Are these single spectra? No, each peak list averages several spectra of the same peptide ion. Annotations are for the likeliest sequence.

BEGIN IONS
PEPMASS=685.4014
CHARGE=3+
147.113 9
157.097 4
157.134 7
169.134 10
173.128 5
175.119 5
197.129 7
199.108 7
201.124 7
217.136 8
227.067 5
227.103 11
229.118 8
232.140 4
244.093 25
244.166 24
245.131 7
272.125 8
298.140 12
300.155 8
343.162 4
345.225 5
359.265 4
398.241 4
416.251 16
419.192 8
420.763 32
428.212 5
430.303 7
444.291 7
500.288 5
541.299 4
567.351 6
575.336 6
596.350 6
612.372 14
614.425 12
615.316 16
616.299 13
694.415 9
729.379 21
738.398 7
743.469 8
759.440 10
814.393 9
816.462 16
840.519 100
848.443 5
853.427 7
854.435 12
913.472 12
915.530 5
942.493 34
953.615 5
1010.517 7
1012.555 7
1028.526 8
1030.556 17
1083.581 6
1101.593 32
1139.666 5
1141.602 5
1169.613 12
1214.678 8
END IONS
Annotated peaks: 147.113 y1 | 359.265 y3 | 430.303 y4 | 614.425 y6 | 743.469 y7 | 840.519 y8 | 420.763 y8 2+ | 1139.666 y11 | 416.251 b4 | 612.372 b6 | 759.440 b7 | 816.462 b8 | 915.530 b9 | 1030.556 b10 | 1101.593 b11 | 1214.678 b12 | 199.108 b2-NH3 | 398.241 b4-H2O | 1012.555 b10-H2O | 1083.581 b11-H2O | 157.097 int GV | 169.134 int PV-CO | 173.128 int SI-CO | 197.129 int PV | 201.124 int SI | 227.103 int PE | 272.125 int GVD | 298.140 int PEA | 300.155 int DAL | 343.162 int GVDA | 419.192 int FGVD | 500.288 int PVFGV | 615.316 int PVFGVD
Assignment: KSSIPVFGVDALPEALALVK (almost certain)
PTMs: none; Molecular formula: C96H160N22O27; Calculated mass: 2053.1823 Da; Intensity explained: 59%; Protein match: D-galactose/methyl-galactoside binding periplasmic protein MglB (mglB, P0AEE5); Taxon: Escherichia coli; Residues the ladder does not order: K1-I4, P5-V6, A15-L16, L18-V19

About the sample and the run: Organism of origin: Escherichia coli. For these spectra the fragmentation method was HCD.